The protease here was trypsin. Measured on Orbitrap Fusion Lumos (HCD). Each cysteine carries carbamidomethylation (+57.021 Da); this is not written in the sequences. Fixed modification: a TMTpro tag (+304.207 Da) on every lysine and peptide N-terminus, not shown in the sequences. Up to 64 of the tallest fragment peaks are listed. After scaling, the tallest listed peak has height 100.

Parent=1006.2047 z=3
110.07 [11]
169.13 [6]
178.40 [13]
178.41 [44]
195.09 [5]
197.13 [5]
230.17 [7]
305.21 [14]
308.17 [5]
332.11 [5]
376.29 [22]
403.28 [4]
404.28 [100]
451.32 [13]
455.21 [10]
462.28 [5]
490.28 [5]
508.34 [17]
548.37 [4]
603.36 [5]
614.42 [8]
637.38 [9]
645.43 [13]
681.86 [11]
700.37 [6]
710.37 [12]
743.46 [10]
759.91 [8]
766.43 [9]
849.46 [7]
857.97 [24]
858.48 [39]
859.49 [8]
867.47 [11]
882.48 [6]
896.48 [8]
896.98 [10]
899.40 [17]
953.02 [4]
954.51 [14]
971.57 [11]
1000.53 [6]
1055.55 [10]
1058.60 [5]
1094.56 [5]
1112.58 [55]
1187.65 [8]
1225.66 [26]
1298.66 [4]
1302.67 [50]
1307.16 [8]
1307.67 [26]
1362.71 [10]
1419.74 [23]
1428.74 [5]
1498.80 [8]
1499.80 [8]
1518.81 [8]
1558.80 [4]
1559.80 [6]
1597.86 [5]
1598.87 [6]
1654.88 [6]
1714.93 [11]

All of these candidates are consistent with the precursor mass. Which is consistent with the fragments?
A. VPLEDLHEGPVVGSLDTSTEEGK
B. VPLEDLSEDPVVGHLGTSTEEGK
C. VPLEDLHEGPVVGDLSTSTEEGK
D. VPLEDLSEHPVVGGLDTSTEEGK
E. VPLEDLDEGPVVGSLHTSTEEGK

Chosen: B (VPLEDLSEDPVVGHLGTSTEEGK). b and y ions matched: 13 for A, 30 for B, 13 for C, 15 for D and 13 for E.

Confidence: 0.99
Peak assignments:
* 110.07 = H immonium
* 169.13 = internal-PV-CO
* 195.09 = internal-GH
* 197.13 = internal-PV
* 305.21 = intact tag
* 308.17 = internal-GHL
* 332.11 = internal-SED
* 376.29 = a1
* 404.28 = b1
* 451.32 = y1
* 455.21 = internal-PLED
* 490.28 = internal-PVVGH
* 508.34 = y2
* 603.36 = internal-PVVGHL
* 614.42 = b3
* 637.38 = y3
* 681.86 = y10++
* 710.37 = y11++
* 743.46 = b4
* 759.91 = y12++
* 766.43 = y4
* 849.46 = y5-H2O
* 857.97 = y14++
* 858.48 = y14++ M+1
* 867.47 = y5
* 896.48 = b14++
* 896.98 = b14++ M+1
* 953.02 = b15++
* 954.51 = y6
* 971.57 = b6
* 1000.53 = precursor-NH3+++
* 1055.55 = y7
* 1058.60 = b7
* 1094.56 = y8-H2O
* 1112.58 = y8
* 1187.65 = b8
* 1225.66 = y9
* 1298.66 = y22-NH3++
* 1302.67 = b9
* 1307.16 = y22++
* 1362.71 = y10
* 1419.74 = y11
* 1498.80 = b11
* 1499.80 = b11 M+1
* 1518.81 = y12
* 1597.86 = b12
* 1598.87 = b12 M+1
* 1654.88 = b13
* 1714.93 = y14